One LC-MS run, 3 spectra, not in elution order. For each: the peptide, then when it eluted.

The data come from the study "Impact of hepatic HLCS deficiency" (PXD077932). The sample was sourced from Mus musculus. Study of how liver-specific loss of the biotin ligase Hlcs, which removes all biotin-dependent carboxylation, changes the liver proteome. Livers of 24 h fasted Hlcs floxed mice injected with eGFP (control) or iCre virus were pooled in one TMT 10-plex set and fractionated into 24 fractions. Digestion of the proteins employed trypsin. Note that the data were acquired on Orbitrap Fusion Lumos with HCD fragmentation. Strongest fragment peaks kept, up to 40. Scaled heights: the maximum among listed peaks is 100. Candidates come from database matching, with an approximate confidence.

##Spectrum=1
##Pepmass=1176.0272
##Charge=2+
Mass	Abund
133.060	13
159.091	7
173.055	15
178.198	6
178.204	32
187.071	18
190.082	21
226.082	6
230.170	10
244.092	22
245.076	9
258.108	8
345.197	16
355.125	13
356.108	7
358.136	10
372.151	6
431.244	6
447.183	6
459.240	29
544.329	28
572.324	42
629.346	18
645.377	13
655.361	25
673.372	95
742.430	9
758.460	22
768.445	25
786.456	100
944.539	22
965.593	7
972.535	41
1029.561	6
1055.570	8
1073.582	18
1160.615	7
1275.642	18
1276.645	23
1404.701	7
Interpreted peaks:
| m/z | ion |
|---|---|
| 133.06 | y1 |
| 190.08 | y2 |
| 447.18 | y5 |
| 345.20 | b1 |
| 459.24 | b2 |
| 572.32 | b3 |
| 673.37 | b4 |
| 786.46 | b5 |
| 972.54 | b6 |
| 1073.58 | b7 |
| 1160.62 | b8 |
| 1275.64 | b9 |
| 173.06 | y2-NH3 |
| 358.14 | y4-H2O |
| 655.36 | b4-H2O |
| 768.45 | b5-H2O |
| 1055.57 | b7-H2O |
| 431.24 | a2 |
| 544.33 | a3 |
| 645.38 | a4 |
| 758.46 | a5 |
| 944.54 | a6 |
| 187.07 | internal GE |
| 244.09 | internal DQ |
| 245.08 | internal DE |
| 258.11 | internal EAG |
| 372.15 | internal DQQ |
| 159.09 | immonium W |
| 230.17 | tag ion |
| 1276.65 | b9 isotope |
Best hit: (+229.16)-DNLTLWTSDQQDEEAGEGN
Certainty: 99%
Elution time: 64.0 minutes

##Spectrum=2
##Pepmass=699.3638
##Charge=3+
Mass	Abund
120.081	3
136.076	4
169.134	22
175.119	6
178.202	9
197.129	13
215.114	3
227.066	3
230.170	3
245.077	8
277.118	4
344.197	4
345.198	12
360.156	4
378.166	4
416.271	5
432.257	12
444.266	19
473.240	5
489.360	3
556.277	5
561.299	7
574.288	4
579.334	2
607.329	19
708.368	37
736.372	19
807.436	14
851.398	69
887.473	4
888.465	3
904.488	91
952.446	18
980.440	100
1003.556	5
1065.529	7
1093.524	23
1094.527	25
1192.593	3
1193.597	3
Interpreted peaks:
| m/z | ion |
|---|---|
| 175.12 | y1 |
| 432.26 | y4 |
| 561.30 | y5 |
| 708.37 | y6 |
| 807.44 | y7 |
| 904.49 | y8 |
| 1003.56 | y9 |
| 345.20 | b1 |
| 444.27 | b2 |
| 607.33 | b3 |
| 736.37 | b4 |
| 851.40 | b5 |
| 980.44 | b6 |
| 1093.52 | b7 |
| 1192.59 | b8 |
| 215.11 | y2-NH3 |
| 416.27 | a2 |
| 579.33 | a3 |
| 952.45 | a6 |
| 1065.53 | a7 |
| 169.13 | internal VP-CO |
| 197.13 | internal VP |
| 227.07 | internal ED-H2O |
| 245.08 | internal ED |
| 277.12 | internal FE |
| 344.20 | internal PVF |
| 360.16 | internal FET-H2O |
| 378.17 | internal FET |
| 473.24 | internal PVFE |
| 574.29 | internal PVFET |
| 120.08 | immonium F |
| 136.08 | immonium Y |
| 230.17 | tag ion |
| 1094.53 | b7 isotope |
| 1193.60 | b8 isotope |
Best hit: (+229.16)-DVYEDELVPVFETVGR
Certainty: 99%
Elution time: 72.0 minutes

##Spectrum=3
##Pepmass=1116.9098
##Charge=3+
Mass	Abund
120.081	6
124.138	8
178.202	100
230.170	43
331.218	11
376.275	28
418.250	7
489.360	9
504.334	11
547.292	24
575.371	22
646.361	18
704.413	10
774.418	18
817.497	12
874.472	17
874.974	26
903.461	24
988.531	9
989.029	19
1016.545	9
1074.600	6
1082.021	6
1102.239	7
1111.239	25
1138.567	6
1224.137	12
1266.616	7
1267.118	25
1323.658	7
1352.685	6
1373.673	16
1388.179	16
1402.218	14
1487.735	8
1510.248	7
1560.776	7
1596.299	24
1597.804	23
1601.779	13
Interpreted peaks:
| m/z | ion |
|---|---|
| 376.28 | y1 |
| 504.33 | y2 |
| 575.37 | y3 |
| 704.41 | y4 |
| 817.50 | y5 |
| 1074.60 | y7 |
| 874.47 | y13^2 |
| 988.53 | y15^2 |
| 331.22 | b1 |
| 418.25 | b2 |
| 547.29 | b3 |
| 646.36 | b4 |
| 774.42 | b5 |
| 903.46 | b6 |
| 1016.55 | b7 |
| 1373.67 | b10 |
| 1601.78 | b12 |
| 1266.62 | b20^2 |
| 1111.24 | precursor-NH3^3 |
| 230.17 | tag ion |
| 874.97 | y13^2 isotope |
| 989.03 | y15^2 isotope |
Best hit: (+229.16)-TSEVQELQNDLDRETSSLQELEAQK(+229.16)
Certainty: 99%
Elution time: 71.9 minutes